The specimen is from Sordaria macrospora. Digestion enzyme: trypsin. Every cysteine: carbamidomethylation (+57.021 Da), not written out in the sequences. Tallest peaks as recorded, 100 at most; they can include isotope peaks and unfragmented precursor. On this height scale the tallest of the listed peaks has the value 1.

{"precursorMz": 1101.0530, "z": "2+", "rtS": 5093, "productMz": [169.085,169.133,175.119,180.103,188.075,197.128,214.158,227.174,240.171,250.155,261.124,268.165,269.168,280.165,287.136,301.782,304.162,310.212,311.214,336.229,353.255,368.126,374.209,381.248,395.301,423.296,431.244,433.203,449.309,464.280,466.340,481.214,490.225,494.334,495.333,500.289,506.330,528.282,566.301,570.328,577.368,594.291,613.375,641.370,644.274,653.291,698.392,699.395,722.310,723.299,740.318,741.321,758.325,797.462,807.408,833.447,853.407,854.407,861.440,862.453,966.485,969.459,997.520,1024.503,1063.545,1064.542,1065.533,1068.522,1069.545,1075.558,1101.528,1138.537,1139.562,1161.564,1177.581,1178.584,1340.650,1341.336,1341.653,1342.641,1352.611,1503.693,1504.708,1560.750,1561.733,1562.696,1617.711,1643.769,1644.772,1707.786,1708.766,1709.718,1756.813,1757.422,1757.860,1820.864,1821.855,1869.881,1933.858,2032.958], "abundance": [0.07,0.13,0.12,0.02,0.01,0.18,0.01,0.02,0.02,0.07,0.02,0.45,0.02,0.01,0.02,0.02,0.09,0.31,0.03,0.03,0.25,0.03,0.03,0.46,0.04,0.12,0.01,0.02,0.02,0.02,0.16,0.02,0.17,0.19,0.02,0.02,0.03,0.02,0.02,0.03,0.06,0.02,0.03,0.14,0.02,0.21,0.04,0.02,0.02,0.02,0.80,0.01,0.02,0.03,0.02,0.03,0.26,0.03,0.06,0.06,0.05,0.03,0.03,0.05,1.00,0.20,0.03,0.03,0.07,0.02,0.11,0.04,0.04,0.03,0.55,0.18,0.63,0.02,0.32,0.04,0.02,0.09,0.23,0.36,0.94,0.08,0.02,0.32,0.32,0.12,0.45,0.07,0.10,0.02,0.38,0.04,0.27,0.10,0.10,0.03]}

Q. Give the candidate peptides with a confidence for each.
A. APVLLM[+15.9949]GYYNPLLSYGEER
Confidence: 0.99

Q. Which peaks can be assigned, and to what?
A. 175.119 (y1+); 304.162 (y2+); 433.203 (y3+); 490.225 (y4+); 653.291 (y5+); 740.318 (y6+); 853.407 (y7+); 966.485 (y8+); 1063.545 (y9+); 1177.581 (y10+); 1340.650 (y11+); 1503.693 (y12+); 1560.750 (y13+); 1707.786 (y14+); 1820.864 (y15+); 1065.533 (y18++); 268.165 (b3+); 381.248 (b4+); 494.334 (b5+); 641.370 (b6+); 698.392 (b7+); 1024.503 (b9+); 287.136 (y2-NH3+); 722.310 (y6-H2O+); 723.299 (y6-NH3+); 1643.769 (y14-CH4SO+); 250.155 (b3-H2O+); 577.368 (b6-CH4SO+); 240.171 (a3+); 353.255 (a4+); 466.340 (a5+); 613.375 (a6+); 169.133 (int. PV-CO); 197.128 (int. PV); 227.174 (int. LL); 310.212 (int. PVL); 368.126 (int. M[+15.9949]GY); 374.209 (int. LLM[+15.9949]); 423.296 (int. PVLL); 481.214 (int. LM[+15.9949]GY); 269.168 (b3+ isotope); 311.214 (int. PVL isotope); 495.333 (b5+ isotope); 699.395 (b7+ isotope); 741.321 (y6+ isotope); 854.407 (y7+ isotope); 1064.542 (y9+ isotope); 1178.584 (y10+ isotope); 1341.653 (y11+ isotope); 1644.772 (y14-CH4SO+ isotope)

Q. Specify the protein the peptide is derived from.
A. Tryptophan synthase (SMACR_08139, A0A8S8ZDN7), residues 95 to 113.

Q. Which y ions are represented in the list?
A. y1, y2, y3, y4, y5, y6, y7, y8, y9, y10, y11, y12, y13, y14, y15 and y18.

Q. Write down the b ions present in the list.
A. b3, b4, b5, b6, b7 and b9.